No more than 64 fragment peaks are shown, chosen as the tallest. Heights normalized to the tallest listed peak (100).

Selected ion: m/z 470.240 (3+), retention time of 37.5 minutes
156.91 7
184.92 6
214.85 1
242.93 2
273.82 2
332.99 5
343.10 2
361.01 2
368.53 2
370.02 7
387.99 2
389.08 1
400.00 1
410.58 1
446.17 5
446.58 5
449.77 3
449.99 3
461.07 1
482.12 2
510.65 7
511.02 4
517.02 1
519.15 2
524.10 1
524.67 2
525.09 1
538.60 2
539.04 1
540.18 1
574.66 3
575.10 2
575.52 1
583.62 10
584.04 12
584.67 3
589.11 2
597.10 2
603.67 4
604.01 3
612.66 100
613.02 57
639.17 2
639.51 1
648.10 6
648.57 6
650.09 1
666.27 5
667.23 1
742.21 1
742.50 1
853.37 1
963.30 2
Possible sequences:
#1 AIGFSDKDELTGR | 0.99
Formula: C60H97N17O22
Intensity explained: 48%
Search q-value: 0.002
Precursor neutral mass: 1407.698 Da
Matched peaks: 184.92 (b2), 332.99 (y3), 446.17 (y4), 446.58 (y12+++), 482.12 (b9++), 510.65 (y9++), 538.60 (b10++), 584.04 (y10++), 589.11 (b11++), 603.67 (y11-H2O++), 612.66 (y11++)

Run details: The sample was prepared from Rhizobium cf. leguminosarum. Conditions of this sample: material: whole cell lysate; treatment: sulfoquinovose. Digestion was done with trypsin. Fragmentation by CID; spectra measured on LTQ Orbitrap Elite. MS2 resolution: low (0.5 m/z tolerance).